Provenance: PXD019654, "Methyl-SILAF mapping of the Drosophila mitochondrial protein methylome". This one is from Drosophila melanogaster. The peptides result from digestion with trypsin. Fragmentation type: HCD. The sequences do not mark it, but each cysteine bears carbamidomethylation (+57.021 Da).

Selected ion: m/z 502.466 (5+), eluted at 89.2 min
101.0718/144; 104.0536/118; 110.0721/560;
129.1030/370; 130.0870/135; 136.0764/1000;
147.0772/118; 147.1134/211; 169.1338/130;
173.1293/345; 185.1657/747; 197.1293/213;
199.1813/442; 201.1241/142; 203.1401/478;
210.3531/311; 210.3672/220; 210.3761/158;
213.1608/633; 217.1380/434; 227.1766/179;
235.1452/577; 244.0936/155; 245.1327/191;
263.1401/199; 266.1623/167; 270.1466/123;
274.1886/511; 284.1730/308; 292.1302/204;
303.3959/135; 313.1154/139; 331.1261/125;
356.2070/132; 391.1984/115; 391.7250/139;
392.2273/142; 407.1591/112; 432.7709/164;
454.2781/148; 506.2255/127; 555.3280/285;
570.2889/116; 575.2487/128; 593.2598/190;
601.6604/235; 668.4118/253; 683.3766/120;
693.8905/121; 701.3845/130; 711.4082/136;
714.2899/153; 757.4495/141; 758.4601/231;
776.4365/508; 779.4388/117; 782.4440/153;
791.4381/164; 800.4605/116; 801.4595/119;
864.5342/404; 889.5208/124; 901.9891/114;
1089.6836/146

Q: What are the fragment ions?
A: 147.1134 (y1 +K); 284.1730 (y2 +H); 454.2781 (y4 +AV); 555.3280 (y5 +T); 668.4118 (y6 +I); 864.5342 (y8 +PV); 432.7709 (y8(2+)); 1089.6836 (y10 +PK); 693.8905 (y12(2+) +HC); 901.9891 (y16(2+)); 601.6604 (y16(3+)); 263.1401 (b2 +VY); 391.1984 (b3 +Q); 506.2255 (b4 +D); 593.2598 (b5 +S); 129.1030 (y1-18); 130.0870 (y1-17); 266.1623 (y2-18); 245.1327 (b2-18); 575.2487 (b5-18); 235.1452 (a2); 313.1154 (int(QDS-18)); 331.1261 (int(QDS)); 407.1591 (int(YQD)); 101.0718 (Q immonium); 110.0721 (H immonium); 136.0764 (Y immonium)

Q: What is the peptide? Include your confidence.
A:
  VYQDSISSLEHCPKPVITAVHK (99%)